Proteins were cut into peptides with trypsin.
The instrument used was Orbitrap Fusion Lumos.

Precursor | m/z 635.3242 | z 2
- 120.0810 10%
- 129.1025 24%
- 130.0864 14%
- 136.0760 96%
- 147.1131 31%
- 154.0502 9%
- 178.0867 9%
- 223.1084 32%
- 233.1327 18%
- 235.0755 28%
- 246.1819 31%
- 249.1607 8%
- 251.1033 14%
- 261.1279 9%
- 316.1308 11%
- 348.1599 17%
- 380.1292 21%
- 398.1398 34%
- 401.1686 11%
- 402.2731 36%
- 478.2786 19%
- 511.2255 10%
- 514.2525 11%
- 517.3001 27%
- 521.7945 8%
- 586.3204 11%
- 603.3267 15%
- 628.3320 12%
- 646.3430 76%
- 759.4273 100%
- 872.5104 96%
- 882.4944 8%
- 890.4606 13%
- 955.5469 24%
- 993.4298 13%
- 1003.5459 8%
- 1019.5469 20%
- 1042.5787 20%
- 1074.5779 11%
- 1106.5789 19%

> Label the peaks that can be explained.
147.1131 (y1 +K), 246.1819 (y2 +V), 402.2731 (y4 +GV), 517.3001 (y5 +D), 646.3430 (y6 +E), 759.4273 (y7 +I), 872.5104 (y8 +L), 1019.5469 (y9 +M(ox)), 1106.5789 (y10 +S), 251.1033 (b2 +YS), 398.1398 (b3 +M(ox)), 511.2255 (b4 +L), 129.1025 (y1-H2O), 130.0864 (y1-NH3), 628.3320 (y6-H2O), 955.5469 (y9-CH4SO), 1042.5787 (y10-CH4SO), 380.1292 (b3-H2O), 223.1084 (a2), 603.3267 (precursor-CH4SO²⁺), 233.1327 (internal M(ox)L-CO), 235.0755 (internal SM(ox)), 261.1279 (internal M(ox)L), 348.1599 (internal SM(ox)L), 401.1686 (internal EDGV), 136.0760 (Y immonium)

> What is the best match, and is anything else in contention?
YSM(ox)LIEDGVVK
Reliability: 99%

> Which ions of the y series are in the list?
y1, y2, y4, y5, y6, y7, y8, y9 and y10.

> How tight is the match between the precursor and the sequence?
Calc. m/z 635.3234, error +1.3 ppm.

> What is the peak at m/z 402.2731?
The signal at m/z 402.2731 corresponds to y4, namely the last 4 residues (GVVK), charge 1+.